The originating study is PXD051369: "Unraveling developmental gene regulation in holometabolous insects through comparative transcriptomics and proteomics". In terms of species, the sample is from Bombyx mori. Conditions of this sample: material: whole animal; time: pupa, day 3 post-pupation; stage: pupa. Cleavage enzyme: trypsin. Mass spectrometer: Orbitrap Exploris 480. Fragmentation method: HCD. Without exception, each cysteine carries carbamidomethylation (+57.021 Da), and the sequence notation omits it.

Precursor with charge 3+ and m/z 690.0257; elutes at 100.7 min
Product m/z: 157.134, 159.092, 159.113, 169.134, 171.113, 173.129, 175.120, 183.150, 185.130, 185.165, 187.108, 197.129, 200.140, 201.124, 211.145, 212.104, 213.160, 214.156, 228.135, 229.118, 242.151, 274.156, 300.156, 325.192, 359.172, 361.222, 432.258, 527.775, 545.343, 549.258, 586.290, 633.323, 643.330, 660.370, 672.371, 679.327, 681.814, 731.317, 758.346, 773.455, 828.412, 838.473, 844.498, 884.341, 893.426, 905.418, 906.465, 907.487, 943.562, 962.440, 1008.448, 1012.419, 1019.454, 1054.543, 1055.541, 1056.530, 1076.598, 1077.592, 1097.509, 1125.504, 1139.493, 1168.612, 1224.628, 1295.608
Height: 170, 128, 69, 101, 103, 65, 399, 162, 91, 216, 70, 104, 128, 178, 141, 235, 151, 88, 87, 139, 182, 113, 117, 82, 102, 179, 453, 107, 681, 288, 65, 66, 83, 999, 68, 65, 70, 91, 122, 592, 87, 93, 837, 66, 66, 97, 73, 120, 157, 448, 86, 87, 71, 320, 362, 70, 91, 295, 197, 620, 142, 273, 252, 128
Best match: IQTYHDFGYVALDIASVR
Confidence in the match: 0.99
Modified residues: none; Calculated monoisotopic mass: 2067.0425 Da; Precursor mass error: +6.1 ppm; Explained intensity: 58%; Taxon: Bombyx mori; Residues the ladder does not order: I1-Q2, T3-D6, S16-V17
Peaks accounted for:
* 660.370 = y6
* 844.498 = y8
* 545.343 = y5
* 1125.504 = b9
* 773.455 = y7
* 432.258 = y4
* 962.440 = b8
* 175.120 = y1
* 1097.509 = a9
* 242.151 = b2
* 361.222 = y3
* 201.124 = int. LD-CO
* 157.134 = int. AL-CO
* 943.562 = y9
* 229.118 = int. LD
* 1295.608 = b11
* 758.346 = b6
* 300.156 = int. ALD
* 171.113 = int. VA
* 905.418 = b7
* 185.130 = int. AL
* 214.156 = a2
* 325.192 = b3-H2O
* 187.108 = int. SV
* 159.113 = int. SV-CO